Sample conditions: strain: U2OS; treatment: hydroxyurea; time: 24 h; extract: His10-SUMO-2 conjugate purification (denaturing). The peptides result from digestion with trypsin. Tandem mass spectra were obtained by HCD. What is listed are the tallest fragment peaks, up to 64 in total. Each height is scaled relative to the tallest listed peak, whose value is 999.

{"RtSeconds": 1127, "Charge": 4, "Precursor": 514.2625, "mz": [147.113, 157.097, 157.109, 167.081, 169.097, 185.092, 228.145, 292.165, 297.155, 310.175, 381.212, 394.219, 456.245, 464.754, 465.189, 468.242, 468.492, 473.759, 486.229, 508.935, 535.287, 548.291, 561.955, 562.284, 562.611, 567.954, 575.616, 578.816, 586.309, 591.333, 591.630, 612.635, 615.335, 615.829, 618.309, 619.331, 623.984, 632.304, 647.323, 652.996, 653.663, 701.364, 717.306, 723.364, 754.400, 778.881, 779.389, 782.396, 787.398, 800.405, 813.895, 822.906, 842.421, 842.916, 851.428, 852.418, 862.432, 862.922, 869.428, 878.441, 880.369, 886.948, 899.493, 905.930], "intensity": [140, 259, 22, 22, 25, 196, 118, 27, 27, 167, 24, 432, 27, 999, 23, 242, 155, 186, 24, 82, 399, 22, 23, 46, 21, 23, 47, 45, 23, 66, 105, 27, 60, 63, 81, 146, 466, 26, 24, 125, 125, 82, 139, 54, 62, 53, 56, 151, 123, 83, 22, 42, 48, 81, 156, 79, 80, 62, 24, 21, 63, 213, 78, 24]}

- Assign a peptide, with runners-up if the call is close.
  PSPAQQTDRSSPVRPSSEK (99%)

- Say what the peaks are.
  y17^3 at 623.984, a2 at 157.097, y17^4 at 468.242, y16^2 at 886.948, b2 at 185.092, y15^2 at 851.428, y17^4 13C at 468.492, y1 at 147.113, y18^3 at 652.996, y14^2 at 787.398, y16^3 at 591.630, y15-NH3^2 at 842.916, y8 at 899.493, y11^2 at 615.335, y14-NH3^2 13C at 779.389, y13^2 at 723.364, y14-NH3^2 at 778.881, y15-H2O^2 at 842.421, PAQ internal at 297.155, y15^3 at 567.954, b2-H2O at 167.081, y16-NH3^2 at 878.441